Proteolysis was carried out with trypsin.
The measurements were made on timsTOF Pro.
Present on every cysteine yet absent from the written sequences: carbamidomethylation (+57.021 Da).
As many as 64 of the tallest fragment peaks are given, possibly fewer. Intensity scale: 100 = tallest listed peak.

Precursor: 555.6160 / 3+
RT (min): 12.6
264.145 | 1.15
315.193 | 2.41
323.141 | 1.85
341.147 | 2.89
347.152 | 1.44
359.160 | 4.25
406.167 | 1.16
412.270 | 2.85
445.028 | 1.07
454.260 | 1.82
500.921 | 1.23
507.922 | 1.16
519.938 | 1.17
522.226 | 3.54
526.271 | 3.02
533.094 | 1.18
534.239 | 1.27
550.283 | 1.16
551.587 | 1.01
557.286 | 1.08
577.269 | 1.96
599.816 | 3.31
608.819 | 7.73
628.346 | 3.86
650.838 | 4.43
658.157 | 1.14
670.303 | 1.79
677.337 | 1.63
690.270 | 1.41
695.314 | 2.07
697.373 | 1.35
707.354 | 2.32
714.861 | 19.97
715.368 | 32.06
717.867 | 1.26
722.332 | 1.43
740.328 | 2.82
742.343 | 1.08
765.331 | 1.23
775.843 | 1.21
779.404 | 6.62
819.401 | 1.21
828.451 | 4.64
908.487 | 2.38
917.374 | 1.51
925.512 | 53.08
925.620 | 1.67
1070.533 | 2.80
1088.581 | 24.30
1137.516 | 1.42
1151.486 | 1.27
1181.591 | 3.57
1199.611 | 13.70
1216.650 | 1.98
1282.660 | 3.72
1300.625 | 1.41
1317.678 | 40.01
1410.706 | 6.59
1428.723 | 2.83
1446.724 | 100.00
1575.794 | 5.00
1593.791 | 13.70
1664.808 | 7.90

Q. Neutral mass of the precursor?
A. Take the m/z, subtract 1.00728, multiply what remains by 3, and you get 1663.826 Da.

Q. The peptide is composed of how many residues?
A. It contains 14 residues.

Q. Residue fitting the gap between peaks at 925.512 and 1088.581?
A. It works out to 163.069, which fits tyrosine (Y) (residue mass 163.063).

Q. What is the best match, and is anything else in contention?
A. AFETQYPLSTDHKK [confident, 99%]

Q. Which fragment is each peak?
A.
m/z 1446.724: y12
m/z 925.512: y8
m/z 1317.678: y11
m/z 715.368: y6
m/z 1088.581: y9
m/z 714.861: y12-H2O++
m/z 1199.611: y10-NH3
m/z 1593.791: y13
m/z 608.819: y10++
m/z 1575.794: y13-H2O
m/z 828.451: y7
m/z 650.838: y11-NH3++
m/z 359.160: ETQ internal
m/z 628.346: y5
m/z 599.816: y10-H2O++
m/z 341.147: ETQ-H2O internal
m/z 412.270: y3
m/z 1428.723: y12-H2O
m/z 740.328: b6
m/z 908.487: y8-NH3
m/z 1216.650: y10
m/z 577.269: b5
m/z 454.260: y8-H2O++
m/z 697.373: y6-H2O

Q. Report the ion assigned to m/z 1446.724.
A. The signal at m/z 1446.724 corresponds to y12, namely the last 12 residues (ETQYPLSTDHKK), charge 1+.

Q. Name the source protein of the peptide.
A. H(+)-exporting diphosphatase (AM588_10003207, A0A0W8D627), residues 184 to 197 (other genes whose proteins hold it: 3).

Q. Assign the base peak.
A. The annotation at m/z 1446.724 is y12, which stands for the last 12 residues (ETQYPLSTDHKK), charge 1+.

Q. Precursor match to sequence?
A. Against the calculated m/z of 555.6141, the error is +3.4 ppm.